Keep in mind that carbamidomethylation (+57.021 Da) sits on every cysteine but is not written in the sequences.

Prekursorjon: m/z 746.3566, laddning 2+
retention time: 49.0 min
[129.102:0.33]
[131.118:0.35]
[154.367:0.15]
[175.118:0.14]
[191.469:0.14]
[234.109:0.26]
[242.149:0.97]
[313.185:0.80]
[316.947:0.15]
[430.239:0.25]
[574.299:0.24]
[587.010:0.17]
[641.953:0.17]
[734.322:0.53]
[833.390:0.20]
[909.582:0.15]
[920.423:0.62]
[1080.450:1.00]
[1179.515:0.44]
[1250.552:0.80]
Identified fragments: 175.118 [y(1)+]; 242.149 [b(2)+]; 313.185 [b(3)+]; 430.239 [y(4)+]; 574.299 [y(6)+]; 734.322 [y(7)+]; 833.390 [y(8)+]; 920.423 [y(9)+]; 1080.450 [y(10)+]; 1179.515 [y(11)+]; 1250.552 [y(12)+]
Proposed sequence: LQAVCSVCGSPASR (high)
Modified residues: only the fixed ones
Formula: C59H102N20O21S2
Calculated monoisotopic mass: 1490.6970 Da
Precursor error: +1.1 ppm
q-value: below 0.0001
Taxon: Bacillus atrophaeus
Residues whose order the peaks leave open: L1-Q2, G9-S10, P11-S13

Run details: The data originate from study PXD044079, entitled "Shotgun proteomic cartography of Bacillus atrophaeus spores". The sample was taken from Bacillus atrophaeus ATCC 9372. Sample conditions: strain: ATCC 9372; material: spores; extract: SDS-PAGE single band, trypsin digest. Protein digestion was performed with trypsin. Instrument = Q Exactive HF.